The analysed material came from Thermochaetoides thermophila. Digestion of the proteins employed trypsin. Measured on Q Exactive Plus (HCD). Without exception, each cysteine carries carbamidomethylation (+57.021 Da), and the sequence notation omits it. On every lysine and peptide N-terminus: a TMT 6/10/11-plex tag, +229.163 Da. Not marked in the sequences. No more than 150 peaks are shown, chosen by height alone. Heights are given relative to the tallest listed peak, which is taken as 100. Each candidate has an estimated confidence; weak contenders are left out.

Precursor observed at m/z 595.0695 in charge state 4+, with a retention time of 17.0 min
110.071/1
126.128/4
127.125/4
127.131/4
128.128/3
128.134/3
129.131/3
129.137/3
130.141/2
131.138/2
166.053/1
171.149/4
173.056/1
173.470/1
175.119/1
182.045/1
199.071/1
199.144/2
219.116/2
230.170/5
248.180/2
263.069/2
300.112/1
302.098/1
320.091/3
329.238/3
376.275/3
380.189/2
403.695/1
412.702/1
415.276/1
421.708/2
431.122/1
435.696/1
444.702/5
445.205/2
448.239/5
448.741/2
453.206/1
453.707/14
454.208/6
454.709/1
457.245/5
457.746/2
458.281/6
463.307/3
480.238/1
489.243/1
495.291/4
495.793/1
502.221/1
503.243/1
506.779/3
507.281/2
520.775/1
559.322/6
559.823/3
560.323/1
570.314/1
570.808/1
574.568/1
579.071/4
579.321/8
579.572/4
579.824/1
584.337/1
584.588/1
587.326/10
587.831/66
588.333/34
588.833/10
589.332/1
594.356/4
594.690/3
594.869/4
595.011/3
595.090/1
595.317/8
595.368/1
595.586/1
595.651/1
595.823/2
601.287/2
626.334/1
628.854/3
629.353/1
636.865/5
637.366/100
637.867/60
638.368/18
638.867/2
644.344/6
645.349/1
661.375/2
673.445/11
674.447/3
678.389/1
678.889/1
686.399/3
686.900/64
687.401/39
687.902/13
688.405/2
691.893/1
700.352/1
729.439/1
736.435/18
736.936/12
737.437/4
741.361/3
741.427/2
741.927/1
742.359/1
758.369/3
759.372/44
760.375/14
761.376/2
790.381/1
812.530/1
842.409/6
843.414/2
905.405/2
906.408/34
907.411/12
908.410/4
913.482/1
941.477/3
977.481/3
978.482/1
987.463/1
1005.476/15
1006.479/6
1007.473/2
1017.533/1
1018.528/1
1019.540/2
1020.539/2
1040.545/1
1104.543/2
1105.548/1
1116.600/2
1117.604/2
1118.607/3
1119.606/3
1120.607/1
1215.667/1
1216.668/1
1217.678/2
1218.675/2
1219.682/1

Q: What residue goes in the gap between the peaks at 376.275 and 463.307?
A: The gap amounts to 87.032; the matching residue is serine (S) at residue mass 87.032.

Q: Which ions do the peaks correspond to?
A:
mz,ion
376.275,y1 +K
463.307,y2 +S
673.445,y4 +PL
415.276,y5^2 +R
495.291,y6^2 +C
559.322,y7^2 +Q
587.831,y8^2 +G
637.366,y9^2 +V
686.900,y10^2 +V
736.435,y11^2 +V
329.238,b1 +V
458.281,b2 +E
587.326,b3 +E
644.344,b4 +G
759.372,b5 +D
906.408,b6 +M(ox)
1005.476,b7 +V
1104.543,b8 +V
579.321,y8-NH3^2
628.854,y9-NH3^2
678.389,y10-NH3^2
626.334,b4-H2O
741.361,b5-H2O
842.409,b6-CH4SO
941.477,b7-CH4SO
987.463,b7-H2O
1040.545,b8-CH4SO
977.481,a7
579.071,parent-CH4SO^4
171.149,VV-CO internal
173.056,GD internal
199.144,VV internal
263.069,DM(ox) internal
302.098,EGD internal
320.091,GDM(ox) internal
502.221,GQCR internal
230.170,cleaved tag
126.128,reporter
127.125,reporter
127.131,reporter
128.128,reporter
128.134,reporter
129.131,reporter
129.137,reporter
130.141,reporter
131.138,reporter
495.793,y6^2+i
559.823,y7^2+i
560.323,y7^2+2i
579.824,y8-NH3^2+i
588.333,y8^2+i
588.833,y8^2+2i
589.332,y8^2+3i
629.353,y9-NH3^2+i
637.867,y9^2+i
638.368,y9^2+2i
638.867,y9^2+3i
645.349,b4+i
674.447,y4+i
678.889,y10-NH3^2+i
687.401,y10^2+i
687.902,y10^2+2i
688.405,y10^2+3i
736.936,y11^2+i
737.437,y11^2+2i
742.359,b5-H2O+i
760.375,b5+i
761.376,b5+2i
843.414,b6-CH4SO+i
907.411,b6+i
908.410,b6+2i
978.482,a7+i
1006.479,b7+i
1105.548,b8+i

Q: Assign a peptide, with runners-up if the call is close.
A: {"VEEGDM(ox)VVVGQCRPLSK": "near certain, 99%"}